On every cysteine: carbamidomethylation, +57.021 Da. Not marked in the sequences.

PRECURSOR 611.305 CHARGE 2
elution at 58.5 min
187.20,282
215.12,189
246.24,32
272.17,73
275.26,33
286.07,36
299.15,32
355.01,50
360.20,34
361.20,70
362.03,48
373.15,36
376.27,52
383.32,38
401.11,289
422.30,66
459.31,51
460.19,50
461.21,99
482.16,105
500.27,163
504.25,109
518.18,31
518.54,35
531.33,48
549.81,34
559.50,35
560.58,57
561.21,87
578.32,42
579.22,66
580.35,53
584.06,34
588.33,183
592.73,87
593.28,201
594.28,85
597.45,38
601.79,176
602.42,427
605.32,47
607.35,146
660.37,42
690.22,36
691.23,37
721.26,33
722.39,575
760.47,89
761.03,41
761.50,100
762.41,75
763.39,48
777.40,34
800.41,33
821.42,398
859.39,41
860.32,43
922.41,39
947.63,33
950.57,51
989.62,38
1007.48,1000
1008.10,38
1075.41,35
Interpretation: TLGEVDGQFGAK
Probability correct: 0.99
Lower-ranked matches: n/a
PTMs: none
Formula: C53H84N14O19
Theoretical neutral mass: 1220.6037 Da
Bond coverage: 8 of 11
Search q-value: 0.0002
Source protein: Methenyltetrahydrofolate cyclohydrolase (AB1Y20_004693, A0AB34IZI8)
Location: 131-142
Organism: Prymnesium parvum
Precursor neutral mass: 1220.595 Da
Order not shown by the fragments: G7-Q8, G10-K12
Fragment assignments: y(3)+ +GAK 275.26, y(4)+ +F 422.30, y(6)+ +GQ 607.35, y(7)+ +D 722.39, y(8)+ +V 821.42, y(9)+ +E 950.57, y(10)+ +G 1007.48, y(10)++ 504.25, y(11)++ +L 561.21, b(2)+ +TL 215.12, b(3)+ +G 272.17, b(4)+ +E 401.11, b(5)+ +V 500.27, b(8)+ +DGQ 800.41, b(4)-H2O+ 383.32, b(5)-H2O+ 482.16, a(2)+ 187.20, a(4)+ 373.15, precursor-H2O++ 602.42

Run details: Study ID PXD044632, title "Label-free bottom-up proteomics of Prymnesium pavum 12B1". This sample is of Prymnesium parvum origin. Recorded for this sample: strain: 12B1; material: lyophilized cell pellet; extract: tryptic peptides (urea/SDS lysate). enzyme=trypsin. Acquisition details: instrument Orbitrap Fusion, fragmentation CID. Expect fragment mass errors of up to 0.5 m/z.